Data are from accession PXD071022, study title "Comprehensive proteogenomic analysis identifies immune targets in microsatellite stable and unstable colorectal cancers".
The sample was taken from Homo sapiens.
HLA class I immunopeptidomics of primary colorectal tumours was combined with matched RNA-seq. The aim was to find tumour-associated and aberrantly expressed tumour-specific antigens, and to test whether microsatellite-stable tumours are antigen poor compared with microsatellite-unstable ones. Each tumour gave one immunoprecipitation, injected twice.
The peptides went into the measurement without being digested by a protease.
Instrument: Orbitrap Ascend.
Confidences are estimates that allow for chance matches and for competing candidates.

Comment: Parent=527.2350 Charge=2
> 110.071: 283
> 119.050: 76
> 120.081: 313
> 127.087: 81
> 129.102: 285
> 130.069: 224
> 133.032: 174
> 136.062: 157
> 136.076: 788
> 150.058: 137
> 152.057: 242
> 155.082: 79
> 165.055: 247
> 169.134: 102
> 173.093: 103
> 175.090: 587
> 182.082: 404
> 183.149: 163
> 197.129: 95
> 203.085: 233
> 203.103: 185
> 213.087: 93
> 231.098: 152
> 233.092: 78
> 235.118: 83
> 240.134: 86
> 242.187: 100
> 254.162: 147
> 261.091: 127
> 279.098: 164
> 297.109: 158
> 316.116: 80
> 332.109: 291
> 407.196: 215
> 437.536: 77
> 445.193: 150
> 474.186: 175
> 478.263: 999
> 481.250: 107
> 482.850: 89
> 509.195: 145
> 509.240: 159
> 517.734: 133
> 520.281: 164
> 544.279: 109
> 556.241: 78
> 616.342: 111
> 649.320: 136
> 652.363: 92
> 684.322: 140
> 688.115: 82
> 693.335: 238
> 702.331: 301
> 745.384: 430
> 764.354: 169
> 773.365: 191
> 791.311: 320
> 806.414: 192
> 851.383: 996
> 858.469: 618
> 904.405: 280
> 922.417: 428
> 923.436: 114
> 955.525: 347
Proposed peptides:
* MASDELKEM 99%
Molecular formula: C42H72N10O17S2
Theoretical neutral mass: 1052.4518 Da
Precursor mass error: +3.4 ppm
Share of listed intensity explained: 29%
Source protein: Transcription elongation factor A protein 1 (TCEA1, P23193)
Order taken from the database: none
Annotation: {"y1": 150.058, "y2": 279.098, "y3": 407.196, "y4": 520.281, "y5": 649.320, "y6": 764.354, "y7": 851.383, "y8": 922.417, "b2": 203.085, "b8": 904.405, "y2-H2O": 261.091, "a2": 175.090, "int. SDE": 332.109, "int. SDEL": 445.193}
Likely interfering peptide: VPLEQERAL (2+, m/z 527.80): b2 197.129, y5 616.342, y6 745.384, y7 858.469, y8 955.525